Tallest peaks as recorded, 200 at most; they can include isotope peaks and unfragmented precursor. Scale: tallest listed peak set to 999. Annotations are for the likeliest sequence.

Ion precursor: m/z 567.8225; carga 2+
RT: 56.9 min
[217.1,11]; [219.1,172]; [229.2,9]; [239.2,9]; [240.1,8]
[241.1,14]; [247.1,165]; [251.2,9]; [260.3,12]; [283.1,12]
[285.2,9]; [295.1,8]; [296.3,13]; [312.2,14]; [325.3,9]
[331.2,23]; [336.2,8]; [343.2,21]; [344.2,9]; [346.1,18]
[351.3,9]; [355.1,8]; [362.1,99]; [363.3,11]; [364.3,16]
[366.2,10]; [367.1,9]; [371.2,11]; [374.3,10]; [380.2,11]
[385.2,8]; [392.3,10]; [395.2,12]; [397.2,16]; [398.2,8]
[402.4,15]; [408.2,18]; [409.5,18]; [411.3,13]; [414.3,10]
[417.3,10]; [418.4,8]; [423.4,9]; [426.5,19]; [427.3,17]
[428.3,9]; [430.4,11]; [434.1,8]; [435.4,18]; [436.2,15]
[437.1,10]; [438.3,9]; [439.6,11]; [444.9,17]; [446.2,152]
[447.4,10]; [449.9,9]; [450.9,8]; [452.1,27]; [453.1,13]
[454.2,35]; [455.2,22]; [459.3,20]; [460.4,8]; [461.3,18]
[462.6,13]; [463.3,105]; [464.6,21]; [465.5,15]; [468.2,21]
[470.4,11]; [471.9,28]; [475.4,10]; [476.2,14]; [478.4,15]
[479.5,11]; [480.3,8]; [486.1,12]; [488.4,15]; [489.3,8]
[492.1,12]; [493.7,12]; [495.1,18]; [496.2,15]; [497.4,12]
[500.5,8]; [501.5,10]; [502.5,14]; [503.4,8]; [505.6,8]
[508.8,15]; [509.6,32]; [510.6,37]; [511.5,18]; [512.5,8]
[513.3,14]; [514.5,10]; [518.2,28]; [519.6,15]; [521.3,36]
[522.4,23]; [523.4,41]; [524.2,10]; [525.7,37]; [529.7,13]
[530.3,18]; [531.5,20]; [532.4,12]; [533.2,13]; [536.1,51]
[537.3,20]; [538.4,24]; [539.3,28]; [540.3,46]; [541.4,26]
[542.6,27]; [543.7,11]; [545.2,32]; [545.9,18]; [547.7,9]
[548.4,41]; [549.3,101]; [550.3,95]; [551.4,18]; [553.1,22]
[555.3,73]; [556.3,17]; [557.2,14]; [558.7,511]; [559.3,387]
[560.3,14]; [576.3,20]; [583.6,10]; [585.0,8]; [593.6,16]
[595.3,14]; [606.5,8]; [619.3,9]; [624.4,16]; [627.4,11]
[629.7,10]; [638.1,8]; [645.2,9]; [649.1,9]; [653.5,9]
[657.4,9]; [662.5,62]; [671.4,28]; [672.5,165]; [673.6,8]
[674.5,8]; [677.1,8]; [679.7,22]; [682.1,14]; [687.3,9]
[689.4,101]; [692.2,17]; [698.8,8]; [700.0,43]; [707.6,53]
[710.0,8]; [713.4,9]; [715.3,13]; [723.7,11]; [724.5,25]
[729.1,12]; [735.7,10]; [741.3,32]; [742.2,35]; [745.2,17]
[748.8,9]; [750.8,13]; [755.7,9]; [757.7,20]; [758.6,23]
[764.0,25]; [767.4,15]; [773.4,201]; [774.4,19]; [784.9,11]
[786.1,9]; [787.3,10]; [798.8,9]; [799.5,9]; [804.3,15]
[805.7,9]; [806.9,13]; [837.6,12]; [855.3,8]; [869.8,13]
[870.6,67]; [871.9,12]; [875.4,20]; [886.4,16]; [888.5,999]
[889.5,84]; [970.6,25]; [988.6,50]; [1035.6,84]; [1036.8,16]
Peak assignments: 219.1 is a(2), 247.1 is b(2), 331.2 is y(3), 362.1 is b(3), 363.3 is b(3) isotope, 446.2 is y(4), 447.4 is y(4) isotope, 463.3 is b(4), 558.7 is precursor-H2O^2, 559.3 is y(5), 560.3 is y(5) isotope, 576.3 is b(5), 671.4 is b(6)-H2O, 672.5 is y(6), 673.6 is y(6) isotope, 689.4 is b(6), 773.4 is y(7), 774.4 is y(7) isotope, 870.6 is y(8)-H2O, 875.4 is b(8), 888.5 is y(8), 889.5 is y(8) isotope, 988.6 is b(9), 1035.6 is y(9), 1036.8 is y(9) isotope
First choice: VFDTILDALK
Assignment confidence: very strong, 99%
Mods: none
Molecular formula: C53H87N11O16
Backbone bonds with an ion: 9 of 9
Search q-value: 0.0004
Peptide ends: one end was not made by the enzyme
Residues the ladder does not order: none

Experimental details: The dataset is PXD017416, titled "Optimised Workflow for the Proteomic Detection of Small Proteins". This one is from Bacillus subtilis subsp. subtilis str. 168. Sample conditions: strain: 168 trp+; material: cells (intracellular proteins); extract: Lys-C digest; method: LTQ Orbitrap Elite, CID. Fragmentation by CID. Fragment masses are of low resolution, good to about 0.5 m/z.